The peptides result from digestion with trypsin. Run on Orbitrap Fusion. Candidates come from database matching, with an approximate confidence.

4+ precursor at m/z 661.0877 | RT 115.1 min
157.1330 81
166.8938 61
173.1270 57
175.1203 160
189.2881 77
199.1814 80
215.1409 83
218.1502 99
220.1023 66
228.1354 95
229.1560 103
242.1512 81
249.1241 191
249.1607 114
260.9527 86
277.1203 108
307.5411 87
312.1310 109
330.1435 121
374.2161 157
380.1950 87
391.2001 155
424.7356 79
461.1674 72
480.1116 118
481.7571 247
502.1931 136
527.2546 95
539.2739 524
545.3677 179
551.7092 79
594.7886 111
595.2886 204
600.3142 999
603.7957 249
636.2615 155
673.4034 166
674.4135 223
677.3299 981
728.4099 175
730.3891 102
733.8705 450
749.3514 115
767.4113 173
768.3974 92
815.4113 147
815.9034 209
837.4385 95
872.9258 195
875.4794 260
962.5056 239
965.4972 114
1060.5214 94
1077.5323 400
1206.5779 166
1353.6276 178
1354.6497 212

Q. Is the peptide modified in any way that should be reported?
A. Yes, the peptide is modified: deamidation on N16.

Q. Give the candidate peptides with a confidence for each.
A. GGNTLTGLALNYIFEN[Deamidated]SFKPEAGAR
ID confidence: confident

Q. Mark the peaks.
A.
mz,ion
175.1203,y1
374.2161,y4
600.3142,y6
728.4099,y7
875.4794,y8
962.5056,y9
481.7571,y9++
1077.5323,y10
539.2739,y10++
1206.5779,y11
603.7957,y11++
677.3299,y12++
733.8705,y13++
815.4113,y14++
330.1435,b4
1060.5214,y10-NH3
594.7886,y11-H2O++
595.2886,y11-NH3++
312.1310,b4-H2O
527.2546,b6-NH3
767.4113,b9-H2O
768.3974,b9-NH3
215.1409,TL internal
228.1354,LN internal
242.1512,GLA internal
249.1241,FE-CO internal
277.1203,FE internal
391.2001,LNY internal

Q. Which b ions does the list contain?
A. b4.